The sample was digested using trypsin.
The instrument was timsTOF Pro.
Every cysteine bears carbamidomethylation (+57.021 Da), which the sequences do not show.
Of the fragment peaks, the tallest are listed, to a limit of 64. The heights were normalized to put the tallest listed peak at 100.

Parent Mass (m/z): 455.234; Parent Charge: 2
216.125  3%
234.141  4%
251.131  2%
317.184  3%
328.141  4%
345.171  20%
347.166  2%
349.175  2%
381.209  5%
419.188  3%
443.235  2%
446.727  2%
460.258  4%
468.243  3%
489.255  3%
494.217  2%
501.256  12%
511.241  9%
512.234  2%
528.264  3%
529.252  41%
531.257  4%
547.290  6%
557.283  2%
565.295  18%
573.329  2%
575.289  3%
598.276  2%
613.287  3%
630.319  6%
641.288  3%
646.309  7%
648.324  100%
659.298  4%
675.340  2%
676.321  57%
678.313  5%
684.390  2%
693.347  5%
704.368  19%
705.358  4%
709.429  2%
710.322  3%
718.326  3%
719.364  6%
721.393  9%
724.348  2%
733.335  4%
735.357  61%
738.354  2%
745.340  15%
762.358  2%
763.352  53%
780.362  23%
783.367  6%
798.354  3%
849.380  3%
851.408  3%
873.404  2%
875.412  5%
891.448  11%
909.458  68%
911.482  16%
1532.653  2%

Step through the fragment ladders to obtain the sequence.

For the precursor at m/z 455.234 in charge state 2+, the neutral mass is 908.453 Da.

The y series is read from the C-terminus and starts from water plus a proton (19.018):
y2 234.141: +215.123 = maybe K + S; order not shown
y3 381.209: +147.068 = F
y4 468.243: +87.034 = S
y5 565.295: +97.052 = P
y6 721.393: +156.098 = R
Delta (MH+ - last y): 188.07 = maybe G + M, or S + T; order not shown

b ions read from the N-terminal end; the starting point is a proton (1.007):
b? 345.171: +344.164 = residues not identified by this step
b? 529.252: +184.081 = maybe P + S; order not shown
b? 676.321: +147.069 = F
b? 763.352: +87.031 = S
How far from the last b ion to MH+ minus water? 128.10 = K

These steps get as far as (188.07 Da)RPSFSK, leaving the gaps open.

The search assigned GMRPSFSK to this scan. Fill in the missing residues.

GM accounts for the 188.07 gap (calc. 188.062).
The peptide's calculated mass is 908.454 Da.

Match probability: 99%
Ions assigned: 648.324 = a(6) | 909.458 = prec | 735.357 = a(7) | 676.321 = b(6) | 763.352 = b(7) | 529.252 = b(5) | 345.171 = b(3) | 704.368 = y(6)-NH3 | 565.295 = y(5) | 745.340 = b(7)-H2O | 501.256 = a(5) | 721.393 = y(6) | 511.241 = b(5)-H2O | 547.290 = y(5)-H2O | 381.209 = y(3) | 328.141 = b(3)-NH3 | 234.141 = y(2) | 659.298 = b(6)-NH3 | 468.243 = y(4) | 419.188 = internal PSFS